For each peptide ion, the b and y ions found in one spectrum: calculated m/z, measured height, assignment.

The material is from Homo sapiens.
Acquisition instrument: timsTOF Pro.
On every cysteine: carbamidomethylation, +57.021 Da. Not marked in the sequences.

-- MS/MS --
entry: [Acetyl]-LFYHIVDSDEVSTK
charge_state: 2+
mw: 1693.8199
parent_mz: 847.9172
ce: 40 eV
Product m/z;relative abundance;ion
248.160;562;y2
303.170;814;b2
335.193;866;y3
434.261;229;y4
466.234;910;b3
563.304;666;y5
603.293;999;b4
716.377;644;b5
765.362;496;y7
815.445;518;b6
880.389;947;y8
930.472;155;b7
979.458;621;y9
1017.504;281;b8
1092.542;89;y10
1132.531;340;b9
1229.601;192;y11
1261.573;422;b10
1360.642;429;b11
1392.664;81;y12
1539.733;326;y13

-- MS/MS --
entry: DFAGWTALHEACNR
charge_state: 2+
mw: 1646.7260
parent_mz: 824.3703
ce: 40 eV
Product m/z;relative abundance;ion
263.103;211;b2
334.140;390;b3
391.161;297;b4
449.193;382;y3
520.230;492;y4
577.241;414;b5
649.272;460;y5
678.288;289;b6
749.325;195;b7
786.331;999;y6
862.409;578;b8
899.415;585;y7
970.452;570;y8
1071.500;523;y9
1128.511;500;b10
1257.579;203;y10
1314.601;304;y11

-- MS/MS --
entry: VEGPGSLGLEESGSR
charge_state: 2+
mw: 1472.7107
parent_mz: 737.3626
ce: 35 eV
Product m/z;relative abundance;ion
262.151;641;y2
286.140;567;b3
319.172;261;y3
406.204;418;y4
440.214;581;b5
527.246;320;b6
535.247;395;y5
640.330;470;b7
664.290;999;y6
697.352;403;b8
777.374;820;y7
810.436;552;b9
834.395;850;y8
939.478;388;b10
947.479;574;y9
1034.511;186;y10
1068.521;246;b11
1091.533;365;y11
1188.585;328;y12
1245.607;440;y13
1374.650;75;y14

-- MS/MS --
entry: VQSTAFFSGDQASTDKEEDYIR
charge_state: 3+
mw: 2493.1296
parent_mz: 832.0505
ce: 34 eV
Product m/z;relative abundance;ion
228.134;518;b2
315.166;79;b3
416.214;560;b4
451.266;388;y3
487.251;460;b5
584.778;388;y9++
628.294;762;y10++
634.320;345;b6
695.336;302;y5
727.842;791;y12++
781.388;280;b7
813.866;467;y14++
857.382;446;y15++
868.420;165;b8
900.408;410;b17++
930.916;999;y16++
952.473;611;y7
1004.450;481;y17++
1039.969;920;y18++
1040.468;862;b10
1090.493;467;y19++
1134.009;747;y20++
1168.548;79;y9
1198.038;481;y21++
1326.617;72;y11